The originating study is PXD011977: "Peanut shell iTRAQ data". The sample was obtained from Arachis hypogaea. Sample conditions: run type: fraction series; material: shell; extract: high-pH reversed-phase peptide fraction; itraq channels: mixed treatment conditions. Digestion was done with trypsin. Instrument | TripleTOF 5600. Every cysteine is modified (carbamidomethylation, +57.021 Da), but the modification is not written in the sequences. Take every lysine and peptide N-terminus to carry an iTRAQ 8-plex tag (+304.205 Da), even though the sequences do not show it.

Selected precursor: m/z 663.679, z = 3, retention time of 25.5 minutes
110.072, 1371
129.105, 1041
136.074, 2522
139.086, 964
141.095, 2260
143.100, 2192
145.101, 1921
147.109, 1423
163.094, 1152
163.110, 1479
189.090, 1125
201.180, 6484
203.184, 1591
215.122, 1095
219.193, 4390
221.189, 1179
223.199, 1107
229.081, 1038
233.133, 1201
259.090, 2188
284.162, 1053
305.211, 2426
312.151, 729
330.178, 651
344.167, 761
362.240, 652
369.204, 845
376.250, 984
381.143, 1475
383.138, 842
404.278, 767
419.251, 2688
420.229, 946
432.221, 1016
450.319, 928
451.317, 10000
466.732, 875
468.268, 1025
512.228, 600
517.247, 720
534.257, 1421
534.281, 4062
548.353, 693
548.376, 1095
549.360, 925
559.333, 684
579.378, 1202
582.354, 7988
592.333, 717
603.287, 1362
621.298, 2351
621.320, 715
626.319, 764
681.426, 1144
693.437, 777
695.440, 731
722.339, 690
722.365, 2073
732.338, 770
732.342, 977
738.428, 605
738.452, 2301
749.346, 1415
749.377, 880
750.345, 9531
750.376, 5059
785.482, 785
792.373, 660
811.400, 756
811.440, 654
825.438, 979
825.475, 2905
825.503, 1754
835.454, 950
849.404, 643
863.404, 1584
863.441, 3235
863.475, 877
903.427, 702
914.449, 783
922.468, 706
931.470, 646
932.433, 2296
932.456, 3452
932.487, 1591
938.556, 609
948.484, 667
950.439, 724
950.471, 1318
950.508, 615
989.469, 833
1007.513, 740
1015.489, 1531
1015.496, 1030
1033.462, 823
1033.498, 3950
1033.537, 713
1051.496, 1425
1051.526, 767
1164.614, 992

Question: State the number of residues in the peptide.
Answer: 13 residues.

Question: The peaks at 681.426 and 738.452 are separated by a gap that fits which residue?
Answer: Subtraction gives 57.026, which matches the residue mass of glycine (G) (57.021).

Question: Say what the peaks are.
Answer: 451.32 is y1 | 750.35 is b4 | 582.35 is y2 | 534.28 is b2 | 1033.50 is b7-H2O | 932.46 is b6-H2O | 863.44 is b5 | 825.48 is y5 | 419.25 is b1 | 305.21 is intact tag | 738.45 is y4 | 722.37 is a4 | 603.29 is b3-H2O | 950.47 is b6 | 681.43 is y3 | 1164.61 is b8 | 732.34 is b4-H2O | 835.45 is a5 | 1051.53 is b7 | 517.25 is b2-NH3 | 621.32 is b3 | 922.47 is a6 | 938.56 is y6

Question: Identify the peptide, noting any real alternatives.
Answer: NDSELSTLSGVMK 0.99

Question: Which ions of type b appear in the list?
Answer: b1, b2, b3, b4, b5, b6, b7 and b8.

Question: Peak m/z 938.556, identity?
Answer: Ion y6 is the peak at m/z 938.556: the last 6 residues (LSGVMK), charge 1+.

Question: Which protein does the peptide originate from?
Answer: 3-hydroxyisobutyryl-CoA hydrolase (Ahy_A03g014327, A0A445DXE5), residues 381 to 393 (other genes whose proteins hold it: 1).